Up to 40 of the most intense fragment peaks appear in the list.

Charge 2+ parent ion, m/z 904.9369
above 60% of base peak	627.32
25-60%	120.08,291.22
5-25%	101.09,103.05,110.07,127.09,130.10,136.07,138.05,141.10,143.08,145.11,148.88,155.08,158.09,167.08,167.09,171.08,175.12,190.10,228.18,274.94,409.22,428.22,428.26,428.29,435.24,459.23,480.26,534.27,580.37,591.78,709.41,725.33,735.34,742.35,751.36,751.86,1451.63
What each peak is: immonium F (120.08), immonium Y (136.07), cleaved tag (145.11), y1-NH3 (158.09), y1 (175.12), y3 (409.22), y4 (480.26), b6(2+) (534.27), b2 (580.37), b7(2+) (591.78), y5 (627.32), b3 (709.41), y6-NH3 (725.33), b10-H2O(2+) (735.34), y6 (742.35), y11(2+) (751.36), y11(2+) iso1 (751.86)
Leading candidate: (itraq4)-YK(itraq4)EENDDFASFR (prob. 99%)
Modified residues: an iTRAQ 4-plex tag on the N-terminus and an iTRAQ 4-plex tag on K2 | Chemical formula: C75[13C]6H117N19[15N]2O26 | Mass error: -1.6 ppm | Explained intensity: 55% | Bond coverage: 8 of 11 | From protein: Histidine-rich glycoprotein (HRG, P04196) | Residues: 165-176 | Measured neutral mass: 1807.859 Da | Stretches of unproven order: E4-D6, S10-F11

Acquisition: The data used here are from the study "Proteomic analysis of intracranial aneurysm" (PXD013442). Organism of origin: Homo sapiens. Digested with trypsin. The fragmentation method was HCD, and the measurements were made on LTQ Orbitrap.